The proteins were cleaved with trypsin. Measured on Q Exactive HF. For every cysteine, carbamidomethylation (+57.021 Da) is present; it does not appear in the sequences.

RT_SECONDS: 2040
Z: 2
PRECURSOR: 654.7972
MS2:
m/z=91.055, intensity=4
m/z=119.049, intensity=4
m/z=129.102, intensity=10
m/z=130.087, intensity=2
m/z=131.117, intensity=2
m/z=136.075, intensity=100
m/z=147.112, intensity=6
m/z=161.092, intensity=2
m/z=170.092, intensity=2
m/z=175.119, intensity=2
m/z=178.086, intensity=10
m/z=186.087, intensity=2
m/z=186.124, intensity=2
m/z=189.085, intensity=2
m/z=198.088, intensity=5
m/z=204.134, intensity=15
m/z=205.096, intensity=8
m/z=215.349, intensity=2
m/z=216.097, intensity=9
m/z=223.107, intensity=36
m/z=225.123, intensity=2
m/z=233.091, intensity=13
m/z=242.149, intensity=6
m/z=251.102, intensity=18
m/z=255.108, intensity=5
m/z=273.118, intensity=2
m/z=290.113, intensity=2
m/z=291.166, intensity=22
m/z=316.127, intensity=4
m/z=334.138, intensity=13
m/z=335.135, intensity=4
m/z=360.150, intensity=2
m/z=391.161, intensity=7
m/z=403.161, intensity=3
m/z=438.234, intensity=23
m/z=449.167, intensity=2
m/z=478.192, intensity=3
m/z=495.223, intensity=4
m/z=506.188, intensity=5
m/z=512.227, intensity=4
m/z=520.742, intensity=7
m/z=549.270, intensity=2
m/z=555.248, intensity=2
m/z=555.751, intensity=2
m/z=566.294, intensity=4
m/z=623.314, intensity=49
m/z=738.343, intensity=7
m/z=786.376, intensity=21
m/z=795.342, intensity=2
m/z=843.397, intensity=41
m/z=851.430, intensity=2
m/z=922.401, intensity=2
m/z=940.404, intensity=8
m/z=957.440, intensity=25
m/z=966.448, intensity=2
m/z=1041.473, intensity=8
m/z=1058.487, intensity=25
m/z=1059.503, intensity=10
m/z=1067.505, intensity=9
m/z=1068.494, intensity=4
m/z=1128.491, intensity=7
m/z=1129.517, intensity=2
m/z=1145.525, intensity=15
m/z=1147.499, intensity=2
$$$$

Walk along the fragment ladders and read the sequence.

Charge 2+ and m/z 654.7972 put the neutral mass of the precursor at 1307.580 Da.

Starting from water plus a proton (19.018), the y series reads from the C-terminus:
y1 147.112: +128.094 = K
y2 204.134: +57.022 = G
y3 291.166: +87.032 = S
y4 438.234: +147.068 = F
y5 566.294: +128.060 = Q
y6 623.314: +57.020 = G
y7 786.376: +163.062 = Y
y8 843.397: +57.021 = G
y9 957.440: +114.043 = N
y10 1058.487: +101.047 = T
y11 1145.525: +87.038 = S
Remainder from the last y ion to MH+: 163.06 = Y

For the matched peptide, YSTNGYGQFSGK, the calculated mass is 1307.578 Da.

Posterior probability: 0.99
Interpreted peaks: 129.102 = y1-H2O; 130.087 = y1-NH3; 136.075 = imm. Y; 147.112 = y1; 161.092 = internal-ST-CO; 186.087 = internal-GQ; 186.124 = y2-H2O; 189.085 = internal-ST; 198.088 = internal-TN-H2O; 204.134 = y2; 216.097 = internal-TN; 223.107 = a2; 233.091 = b2-H2O; 251.102 = b2; 255.108 = internal-TNG-H2O; 273.118 = internal-TNG; 291.166 = y3; 334.138 = b3-H2O; 335.135 = internal-NGY; 360.150 = internal-STNG; 438.234 = y4; 449.167 = b4-NH3; 506.188 = b5-NH3; 520.742 = y10-H2O^2+; 549.270 = y5-NH3; 566.294 = y5; 623.314 = y6; 786.376 = y7; 843.397 = y8; 957.440 = y9; 1058.487 = y10; 1128.491 = y11-NH3; 1145.525 = y11